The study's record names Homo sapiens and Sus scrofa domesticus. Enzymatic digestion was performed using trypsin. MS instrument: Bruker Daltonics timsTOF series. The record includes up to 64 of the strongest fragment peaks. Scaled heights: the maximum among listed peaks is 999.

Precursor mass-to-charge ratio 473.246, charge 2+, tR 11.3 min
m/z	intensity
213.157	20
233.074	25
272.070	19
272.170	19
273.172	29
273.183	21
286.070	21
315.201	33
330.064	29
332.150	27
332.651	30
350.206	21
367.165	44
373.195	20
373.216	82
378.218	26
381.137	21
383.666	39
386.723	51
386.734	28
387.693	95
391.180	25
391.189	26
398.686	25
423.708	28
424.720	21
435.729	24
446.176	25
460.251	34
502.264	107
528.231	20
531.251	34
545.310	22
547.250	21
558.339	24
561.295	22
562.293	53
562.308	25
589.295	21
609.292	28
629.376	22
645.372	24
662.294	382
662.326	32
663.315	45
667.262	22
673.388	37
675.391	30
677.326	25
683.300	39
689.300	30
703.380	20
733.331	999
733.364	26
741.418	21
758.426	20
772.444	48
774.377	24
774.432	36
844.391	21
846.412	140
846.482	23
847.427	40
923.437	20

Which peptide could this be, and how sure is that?
VLAGAM(ox)DPR
P(correct): 85%
Close rivals: none of these 15%

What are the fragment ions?
- 213.157: b2
- 272.170: y2
- 367.165: y7(2+)
- 423.708: y8(2+)
- 662.294: y6
- 733.331: y7
- 846.412: y8

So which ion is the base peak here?
The peak at m/z 733.331 is assigned to y7, which represents the last 7 residues (AGAMDPR), charge 1+.

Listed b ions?
b2.

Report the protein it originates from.
Histo-blood group ABO system transferase (A0A8D0IF57, Sus scrofa), residues 66 to 74; it is shared, with other genes numbering 2.

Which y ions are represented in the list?
y2, y6, y7 and y8.